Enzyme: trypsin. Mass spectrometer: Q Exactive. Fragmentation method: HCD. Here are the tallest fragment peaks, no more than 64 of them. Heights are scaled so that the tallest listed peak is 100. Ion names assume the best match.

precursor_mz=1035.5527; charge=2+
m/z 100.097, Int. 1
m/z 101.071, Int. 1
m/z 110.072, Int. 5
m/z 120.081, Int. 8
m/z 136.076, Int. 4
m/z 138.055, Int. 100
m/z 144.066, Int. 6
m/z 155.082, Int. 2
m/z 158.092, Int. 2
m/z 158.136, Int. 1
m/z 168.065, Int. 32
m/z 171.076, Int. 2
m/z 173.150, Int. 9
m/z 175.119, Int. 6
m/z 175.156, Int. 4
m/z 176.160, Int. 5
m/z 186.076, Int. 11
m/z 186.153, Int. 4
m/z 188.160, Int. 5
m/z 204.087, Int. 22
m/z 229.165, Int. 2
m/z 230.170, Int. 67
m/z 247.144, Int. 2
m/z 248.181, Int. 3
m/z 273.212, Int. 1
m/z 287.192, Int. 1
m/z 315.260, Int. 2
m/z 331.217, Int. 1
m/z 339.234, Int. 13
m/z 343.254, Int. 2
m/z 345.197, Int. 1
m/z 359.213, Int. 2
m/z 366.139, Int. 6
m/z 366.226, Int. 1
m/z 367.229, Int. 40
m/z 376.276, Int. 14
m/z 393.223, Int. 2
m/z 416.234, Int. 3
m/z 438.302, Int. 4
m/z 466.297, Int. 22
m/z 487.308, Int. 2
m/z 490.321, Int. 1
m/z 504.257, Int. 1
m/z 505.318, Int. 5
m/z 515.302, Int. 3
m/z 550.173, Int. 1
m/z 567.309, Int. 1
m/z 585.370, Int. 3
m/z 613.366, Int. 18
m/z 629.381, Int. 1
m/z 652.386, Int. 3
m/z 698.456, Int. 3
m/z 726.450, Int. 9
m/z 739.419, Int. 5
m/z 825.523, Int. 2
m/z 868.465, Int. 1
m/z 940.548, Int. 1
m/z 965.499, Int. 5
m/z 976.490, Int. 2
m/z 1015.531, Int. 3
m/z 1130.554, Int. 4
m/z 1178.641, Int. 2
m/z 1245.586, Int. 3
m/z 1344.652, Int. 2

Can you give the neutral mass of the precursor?
It is 2069.091 Da, since (m/z − 1.00728) × 2 gives that value.

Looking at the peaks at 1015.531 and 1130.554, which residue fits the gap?
That is a gap of 115.023, so it matches aspartate (D) (residue mass 115.027).

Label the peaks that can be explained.
376.276 y1, 505.318 y2, 652.386 y3, 739.419 y4, 868.465 y5, 1015.531 y6, 1130.554 y7, 1245.586 y8, 1344.652 y9, 367.229 b1, 466.297 b2, 613.366 b3, 726.450 b4, 825.523 b5, 940.548 b6, 487.308 y2-H2O, 339.234 a1, 438.302 a2, 585.370 a3, 698.456 a4, 110.072 immonium H, 120.081 immonium F, 230.170 tag ion

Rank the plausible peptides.
[TMT6plex]-HVFIVDDFESFEK[TMT6plex]
Estimated confidence: 0.99
Could also be: -